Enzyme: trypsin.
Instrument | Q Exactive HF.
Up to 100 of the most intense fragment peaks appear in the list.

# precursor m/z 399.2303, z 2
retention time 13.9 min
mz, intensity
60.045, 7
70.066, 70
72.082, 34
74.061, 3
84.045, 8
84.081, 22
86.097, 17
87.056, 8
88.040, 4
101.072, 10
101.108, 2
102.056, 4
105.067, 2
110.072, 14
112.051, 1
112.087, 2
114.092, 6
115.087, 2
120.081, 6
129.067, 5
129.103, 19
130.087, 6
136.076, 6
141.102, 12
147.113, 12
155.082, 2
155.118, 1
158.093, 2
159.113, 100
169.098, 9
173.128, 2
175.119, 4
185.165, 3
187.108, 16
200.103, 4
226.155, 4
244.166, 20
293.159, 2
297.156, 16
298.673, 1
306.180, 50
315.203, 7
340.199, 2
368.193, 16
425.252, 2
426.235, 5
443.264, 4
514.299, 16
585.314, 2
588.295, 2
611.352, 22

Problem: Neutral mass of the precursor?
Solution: Evaluating 2 × (m/z − 1.00728) gives 796.446 Da.

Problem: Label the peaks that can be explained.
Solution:
* 60.05 = a1
* 70.07 = imm. P
* 72.08 = imm. V
* 84.05 = imm. Q-NH3
* 84.08 = imm. K-NH3
* 101.07 = imm. Q
* 101.11 = imm. K
* 129.10 = y1-H2O
* 130.09 = y1-NH3
* 147.11 = y1
* 159.11 = a2
* 169.10 = b2-H2O
* 187.11 = b2
* 200.10 = int AQ
* 226.16 = y2-H2O
* 244.17 = y2
* 297.16 = int PAQ
* 306.18 = y6 2+
* 315.20 = y3
* 368.19 = int PAQA
* 425.25 = y4-H2O
* 426.24 = y4-NH3
* 443.26 = y4
* 514.30 = y5
* 611.35 = y6

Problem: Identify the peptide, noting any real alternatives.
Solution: SVPAQAPK
How sure: 99%

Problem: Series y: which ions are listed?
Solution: y1, y2, y3, y4, y5 and y6.

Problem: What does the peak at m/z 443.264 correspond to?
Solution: Peak m/z 443.264 -> y4: the last 4 residues (QAPK), charge 1+.